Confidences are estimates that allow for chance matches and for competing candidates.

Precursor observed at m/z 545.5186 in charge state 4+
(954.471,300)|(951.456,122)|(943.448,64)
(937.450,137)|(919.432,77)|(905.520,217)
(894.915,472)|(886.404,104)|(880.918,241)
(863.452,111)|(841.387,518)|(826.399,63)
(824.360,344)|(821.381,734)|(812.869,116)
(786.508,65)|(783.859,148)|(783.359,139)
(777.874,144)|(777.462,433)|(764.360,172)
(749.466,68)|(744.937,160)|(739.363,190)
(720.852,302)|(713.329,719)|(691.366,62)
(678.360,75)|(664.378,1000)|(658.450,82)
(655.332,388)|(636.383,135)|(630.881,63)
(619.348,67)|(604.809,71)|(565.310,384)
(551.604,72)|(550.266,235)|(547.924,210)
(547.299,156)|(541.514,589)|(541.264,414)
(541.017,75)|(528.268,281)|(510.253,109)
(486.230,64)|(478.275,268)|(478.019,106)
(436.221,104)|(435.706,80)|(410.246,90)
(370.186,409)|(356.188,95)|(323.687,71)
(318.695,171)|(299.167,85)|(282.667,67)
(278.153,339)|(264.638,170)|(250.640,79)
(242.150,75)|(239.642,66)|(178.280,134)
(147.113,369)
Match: HRFSPNMTEREAANFIMK
Confidence: high, 99%
Elemental formula: C94H147N29O27S2 | Calculated monoisotopic mass: 2178.0463 Da | Precursor mass error: -0.4 ppm | Explained intensity: 45% | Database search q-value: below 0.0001 | Neutral mass: 2178.045 Da | Residues the ladder does not order: H1-R2, F3-S4, E9-A13
Identified fragments: 147.113 y(1), 278.153 y(2), 604.809 y(10)++, 655.332 y(11)++, 720.852 y(12)++, 777.874 y(13)++, 826.399 y(14)++, 943.448 y(16)++, 528.268 b(4), 264.638 b(4)++, 739.363 b(6), 370.186 b(6)++, 435.706 b(7)++, 486.230 b(8)++, 764.360 b(13)++, 821.381 b(14)++, 547.924 b(14)+++, 894.915 b(15)++, 951.456 b(16)++, 510.253 b(4)-H2O, 812.869 b(14)-NH3++, 886.404 b(15)-NH3++, 541.017 prec-H2O++++, 541.264 prec-NH3++++, 541.514 prec-NH3++++ M+1

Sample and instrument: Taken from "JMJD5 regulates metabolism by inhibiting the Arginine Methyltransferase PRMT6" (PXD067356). Species listed for the study: Homo sapiens and Mus musculus. Conditions of this sample: genotype: JMJD5 catalytically dead mutant. Protease: trypsin. Instrument = Orbitrap Fusion Lumos; fragmentation = HCD.